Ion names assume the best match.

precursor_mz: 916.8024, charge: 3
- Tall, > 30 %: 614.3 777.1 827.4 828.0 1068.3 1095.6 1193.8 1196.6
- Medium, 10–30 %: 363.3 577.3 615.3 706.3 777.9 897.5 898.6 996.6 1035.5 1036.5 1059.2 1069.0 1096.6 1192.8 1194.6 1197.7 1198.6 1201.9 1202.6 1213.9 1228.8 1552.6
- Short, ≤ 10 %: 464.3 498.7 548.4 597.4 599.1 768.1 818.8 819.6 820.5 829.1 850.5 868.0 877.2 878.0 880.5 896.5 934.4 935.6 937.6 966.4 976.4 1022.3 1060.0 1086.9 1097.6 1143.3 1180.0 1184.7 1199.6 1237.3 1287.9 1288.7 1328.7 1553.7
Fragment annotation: y3 +GMR at 363.3 | y4 +T at 464.3 | y5 +L at 577.3 | y6 +E at 706.3 | y8 +DI at 934.4 | y9 +T at 1035.5 | y10 +Y at 1198.6 | y14 at 1552.6 | y14++ at 777.1 | y15++ +T at 827.4 | y16++ +V at 877.2 | y20++ at 1068.3 | y23++ +PAV at 1201.9 | y24++ +A at 1237.3 | b6 at 614.3 | b9 +PSV at 897.5 | b10 +V at 996.6 | b11 +V at 1095.6 | b12 +T at 1196.6 | b22++ at 1143.3 | b23++ +T at 1193.8 | b25++ +GM at 1287.9 | y16-H2O++ at 868.0 | y20-H2O++ at 1059.2 | y23-H2O++ at 1192.8 | b6-NH3 at 597.4 | b23-H2O++ at 1184.7 | b6 M+1 at 615.3 | b9 M+1 at 898.6 | y8 M+1 at 935.6 | y9 M+1 at 1036.5 | b11 M+1 at 1096.6 | b12 M+1 at 1197.7 | y10 M+1 at 1199.6 | y14 M+1 at 1553.7
Peptide candidates:
- FQAPAVPSVVVTPGAEYTDIELTGMR (99%)
Modified residues: none | Calculated monoisotopic mass: 2747.3840 Da | Precursor mass error: +0.5 ppm | Intensity explained: 73% | Cleavages seen: 15 of 25 | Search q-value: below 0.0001 | Precursor neutral mass: 2747.385 Da | Order not fixed by the main ion series: F1-Q2, P4-V6, P7-V9, P13-E16, D19-I20, G24-M25

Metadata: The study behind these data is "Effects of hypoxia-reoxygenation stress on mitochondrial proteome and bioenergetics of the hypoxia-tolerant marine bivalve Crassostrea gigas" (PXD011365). Source organism: Magallana gigas. Experimental condition: material: gill mitochondria; extract: phosphoprotein-enriched mitochondrial proteins. The proteins were cleaved with trypsin. Expect fragment mass errors of up to 0.5 m/z.